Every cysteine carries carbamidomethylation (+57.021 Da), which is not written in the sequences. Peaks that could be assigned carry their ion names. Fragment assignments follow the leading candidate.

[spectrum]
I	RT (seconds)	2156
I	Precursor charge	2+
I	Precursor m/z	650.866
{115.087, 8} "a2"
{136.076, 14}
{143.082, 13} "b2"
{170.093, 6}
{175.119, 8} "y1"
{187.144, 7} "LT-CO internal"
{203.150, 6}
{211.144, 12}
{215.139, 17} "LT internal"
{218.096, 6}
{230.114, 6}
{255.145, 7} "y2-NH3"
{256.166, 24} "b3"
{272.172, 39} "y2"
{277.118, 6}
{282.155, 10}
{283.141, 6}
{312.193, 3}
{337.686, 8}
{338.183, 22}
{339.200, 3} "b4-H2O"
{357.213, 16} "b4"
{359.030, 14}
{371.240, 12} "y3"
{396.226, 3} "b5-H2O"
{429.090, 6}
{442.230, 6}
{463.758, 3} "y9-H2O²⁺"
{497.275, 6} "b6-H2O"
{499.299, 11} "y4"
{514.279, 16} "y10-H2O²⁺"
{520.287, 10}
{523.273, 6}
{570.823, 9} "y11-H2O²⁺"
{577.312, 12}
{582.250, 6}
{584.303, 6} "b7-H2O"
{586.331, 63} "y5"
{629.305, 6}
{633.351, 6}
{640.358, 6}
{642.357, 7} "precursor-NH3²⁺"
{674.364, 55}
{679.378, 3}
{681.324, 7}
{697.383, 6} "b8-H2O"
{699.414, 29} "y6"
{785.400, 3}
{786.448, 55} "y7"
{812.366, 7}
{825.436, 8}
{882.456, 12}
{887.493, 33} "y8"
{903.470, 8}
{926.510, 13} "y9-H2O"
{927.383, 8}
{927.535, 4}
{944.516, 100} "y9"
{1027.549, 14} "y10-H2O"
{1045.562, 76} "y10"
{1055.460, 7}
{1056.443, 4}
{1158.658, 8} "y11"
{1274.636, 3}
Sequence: AALTGTSISQVPR (firm)
PTMs: none
Chemical formula: C55H97N17O19
Theoretical neutral mass: 1299.7147 Da
Explained intensity: 66%
Bonds covered: 11 of 12
Measured neutral mass: 1299.717 Da
Order not shown by the fragments: none

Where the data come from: The specimen is from Homo sapiens. Precursors were fragmented using HCD.